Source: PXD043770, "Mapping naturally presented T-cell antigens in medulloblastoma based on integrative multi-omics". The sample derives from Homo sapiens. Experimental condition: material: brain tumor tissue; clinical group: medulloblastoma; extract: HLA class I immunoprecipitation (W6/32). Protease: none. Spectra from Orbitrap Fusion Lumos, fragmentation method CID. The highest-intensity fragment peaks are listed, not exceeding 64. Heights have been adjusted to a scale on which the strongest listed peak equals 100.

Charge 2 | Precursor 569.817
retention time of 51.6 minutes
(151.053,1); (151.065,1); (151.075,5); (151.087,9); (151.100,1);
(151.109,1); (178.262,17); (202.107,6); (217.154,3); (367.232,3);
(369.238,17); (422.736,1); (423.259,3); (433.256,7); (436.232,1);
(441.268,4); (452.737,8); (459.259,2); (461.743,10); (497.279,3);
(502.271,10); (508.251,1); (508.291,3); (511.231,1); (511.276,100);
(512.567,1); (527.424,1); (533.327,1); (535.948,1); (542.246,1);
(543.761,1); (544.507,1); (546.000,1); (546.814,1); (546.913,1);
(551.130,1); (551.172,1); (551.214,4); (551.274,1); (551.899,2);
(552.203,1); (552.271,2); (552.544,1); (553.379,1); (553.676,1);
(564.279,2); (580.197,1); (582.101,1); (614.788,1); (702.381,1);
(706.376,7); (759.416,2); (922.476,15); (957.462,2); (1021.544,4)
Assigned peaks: 511.276 [b8++], 922.476 [b7], 461.743 [b7++], 502.271 [b8-H2O++], 452.737 [b7-H2O++], 433.256 [b3], 706.376 [y6], 1021.544 [b8], 217.154 [y2], 759.416 [b6]
Best candidate: RYLPQTYVV
Certainty: 0.98
Alternatives: nothing close
Mods: none | Monoisotopic mass: 1137.6182 Da | Explained intensity: 59% | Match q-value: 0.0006 | Precursor neutral mass: 1137.619 Da